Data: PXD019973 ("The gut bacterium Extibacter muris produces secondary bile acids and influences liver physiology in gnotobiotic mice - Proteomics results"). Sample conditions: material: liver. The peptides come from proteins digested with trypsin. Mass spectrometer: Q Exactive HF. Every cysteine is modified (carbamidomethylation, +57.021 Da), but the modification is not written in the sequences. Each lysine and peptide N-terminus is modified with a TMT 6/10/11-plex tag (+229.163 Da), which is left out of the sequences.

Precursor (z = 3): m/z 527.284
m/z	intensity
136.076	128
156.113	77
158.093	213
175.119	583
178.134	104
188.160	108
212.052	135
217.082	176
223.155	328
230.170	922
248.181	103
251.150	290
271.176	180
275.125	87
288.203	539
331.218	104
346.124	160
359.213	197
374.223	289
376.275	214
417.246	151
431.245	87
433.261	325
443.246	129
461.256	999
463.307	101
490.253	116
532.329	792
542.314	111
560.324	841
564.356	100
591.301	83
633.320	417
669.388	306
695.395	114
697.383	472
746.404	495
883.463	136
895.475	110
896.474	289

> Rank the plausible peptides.
GSSVHHLSEELR - 0.99

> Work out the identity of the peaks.
y1-NH3: 158.093
y1: 175.119
internal SE: 217.082
internal HL-CO: 223.155
intact tag: 230.170
internal HL: 251.150
y2-NH3: 271.176
internal HH: 275.125
y2: 288.203
internal SEE: 346.124
b2: 374.223
y3: 417.246
a3: 433.261
b3-H2O: 443.246
b3: 461.256
a4: 532.329
b4-H2O: 542.314
b4: 560.324
y5: 633.320
a5: 669.388
b5: 697.383
y6: 746.404
y7: 883.463

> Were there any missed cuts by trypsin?
No missed cleavages.